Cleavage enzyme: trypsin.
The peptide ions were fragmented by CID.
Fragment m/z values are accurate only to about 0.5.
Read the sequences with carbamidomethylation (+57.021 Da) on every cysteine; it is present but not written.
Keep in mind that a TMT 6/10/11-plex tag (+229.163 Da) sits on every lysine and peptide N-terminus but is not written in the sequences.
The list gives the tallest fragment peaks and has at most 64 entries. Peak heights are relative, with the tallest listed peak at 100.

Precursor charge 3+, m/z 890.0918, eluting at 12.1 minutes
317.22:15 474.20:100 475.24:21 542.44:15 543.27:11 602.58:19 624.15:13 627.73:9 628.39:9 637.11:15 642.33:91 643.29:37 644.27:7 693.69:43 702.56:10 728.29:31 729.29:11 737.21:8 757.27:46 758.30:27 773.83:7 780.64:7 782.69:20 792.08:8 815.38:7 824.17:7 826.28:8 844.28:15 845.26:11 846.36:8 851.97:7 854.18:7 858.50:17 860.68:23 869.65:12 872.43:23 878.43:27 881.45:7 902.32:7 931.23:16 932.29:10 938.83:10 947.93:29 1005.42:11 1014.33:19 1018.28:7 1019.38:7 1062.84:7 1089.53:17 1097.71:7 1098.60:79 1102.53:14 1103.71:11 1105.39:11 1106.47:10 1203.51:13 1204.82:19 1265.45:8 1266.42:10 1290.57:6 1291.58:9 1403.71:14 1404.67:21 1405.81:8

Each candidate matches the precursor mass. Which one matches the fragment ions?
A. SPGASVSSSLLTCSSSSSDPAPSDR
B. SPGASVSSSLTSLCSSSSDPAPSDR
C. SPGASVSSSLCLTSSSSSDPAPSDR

The answer is SPGASVSSSLTSLCSSSSDPAPSDR, option B. Tally of matched b and y ions: 13 for A, 17 for B and 13 for C.

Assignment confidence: very strong
Assignments: 474.20 is y4, 642.33 is y6, 757.27 is y7, 693.69 is b13-18^2+, 643.29 is y6 isotope, 728.29 is b6, 758.30 is y7 isotope, 475.24 is y4 isotope, 782.69 is b14^2+, 1014.33 is b19^2+, 931.23 is y9, 542.44 is b4, 844.28 is y8, 317.22 is b1, 1102.53 is b10, 1403.71 is b13, 1203.51 is b11, 624.15 is y12-18^2+ or y6-18, 869.65 is b16^2+, 1103.71 is b10 isotope, 729.29 is b6 isotope, 845.26 is y8 isotope, 1105.39 is y11, 702.56 is b13^2+, 932.29 is y9 isotope, 1265.45 is y12, 815.38 is b7, 902.32 is b8, 1018.28 is y10, 1062.84 is b20^2+, 1290.57 is b12